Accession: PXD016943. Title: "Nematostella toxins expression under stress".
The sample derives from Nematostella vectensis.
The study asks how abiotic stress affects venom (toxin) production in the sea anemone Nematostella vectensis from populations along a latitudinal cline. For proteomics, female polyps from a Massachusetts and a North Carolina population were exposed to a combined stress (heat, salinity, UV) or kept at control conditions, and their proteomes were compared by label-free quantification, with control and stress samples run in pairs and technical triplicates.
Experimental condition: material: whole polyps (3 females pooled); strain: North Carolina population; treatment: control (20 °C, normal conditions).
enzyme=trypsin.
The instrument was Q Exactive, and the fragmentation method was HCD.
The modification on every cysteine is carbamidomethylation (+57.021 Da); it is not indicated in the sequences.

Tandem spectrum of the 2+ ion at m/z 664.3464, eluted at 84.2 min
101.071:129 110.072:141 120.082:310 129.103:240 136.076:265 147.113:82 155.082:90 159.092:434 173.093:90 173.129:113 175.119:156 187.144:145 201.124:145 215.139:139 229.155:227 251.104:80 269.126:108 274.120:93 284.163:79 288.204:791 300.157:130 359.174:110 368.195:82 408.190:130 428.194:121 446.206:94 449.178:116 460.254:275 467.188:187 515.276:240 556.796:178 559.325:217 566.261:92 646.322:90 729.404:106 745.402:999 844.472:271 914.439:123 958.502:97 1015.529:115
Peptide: ASGPGNVWVGDIR
Est. probability: 99%
Chemical formula: C58H90N18O18; Calculated monoisotopic mass: 1326.6680 Da; Error: +7.7 ppm; Matched intensity: 54%; Bond coverage: 9 of 12; Order not fixed by the main ion series: A1-G3, G10-D11
Annotated peaks: y6 = 745.402; y2 = 288.204; imm(W) = 159.092; y4 = 460.254; y7 = 844.472; y5 = 559.325; b6-NH3 = 467.188; y10 2+ = 556.796; y1 = 175.119; y9 = 1015.529; int PGN = 269.126; y8 = 958.502; b7-NH3 = 566.261; int GP = 155.082; int PGNV = 368.195